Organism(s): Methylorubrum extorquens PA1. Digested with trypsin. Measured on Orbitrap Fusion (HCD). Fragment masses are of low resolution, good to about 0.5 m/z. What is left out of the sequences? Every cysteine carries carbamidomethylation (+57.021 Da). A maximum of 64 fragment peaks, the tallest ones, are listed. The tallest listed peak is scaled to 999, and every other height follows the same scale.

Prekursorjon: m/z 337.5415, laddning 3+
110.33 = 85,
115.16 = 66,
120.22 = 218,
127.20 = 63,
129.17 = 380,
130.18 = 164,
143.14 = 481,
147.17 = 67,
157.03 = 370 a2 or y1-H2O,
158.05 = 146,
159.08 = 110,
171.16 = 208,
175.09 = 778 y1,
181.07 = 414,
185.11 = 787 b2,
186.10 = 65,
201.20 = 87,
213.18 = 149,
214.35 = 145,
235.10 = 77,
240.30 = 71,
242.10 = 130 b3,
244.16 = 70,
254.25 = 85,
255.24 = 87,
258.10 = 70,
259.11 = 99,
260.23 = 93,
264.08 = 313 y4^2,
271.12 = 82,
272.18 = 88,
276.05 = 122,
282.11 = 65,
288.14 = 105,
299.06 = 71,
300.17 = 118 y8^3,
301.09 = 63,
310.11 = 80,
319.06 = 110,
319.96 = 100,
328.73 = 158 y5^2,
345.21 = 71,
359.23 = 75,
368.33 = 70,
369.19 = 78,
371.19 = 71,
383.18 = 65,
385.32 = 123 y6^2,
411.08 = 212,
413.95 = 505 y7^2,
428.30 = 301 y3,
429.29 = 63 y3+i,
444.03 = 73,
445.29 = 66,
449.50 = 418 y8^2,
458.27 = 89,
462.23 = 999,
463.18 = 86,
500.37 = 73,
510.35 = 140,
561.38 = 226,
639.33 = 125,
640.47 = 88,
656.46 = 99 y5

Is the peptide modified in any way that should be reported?
Modifications to report: none.

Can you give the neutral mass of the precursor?
1009.603 Da; that is (m/z − 1.00728) times 3.

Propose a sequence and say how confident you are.
LAGIEVPRR 0.99

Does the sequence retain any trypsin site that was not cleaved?
1 altogether: after R8.

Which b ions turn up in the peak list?
b2 and b3.

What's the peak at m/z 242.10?
The peak at m/z 242.10 is b3: the first 3 residues (LAG), charge 1+.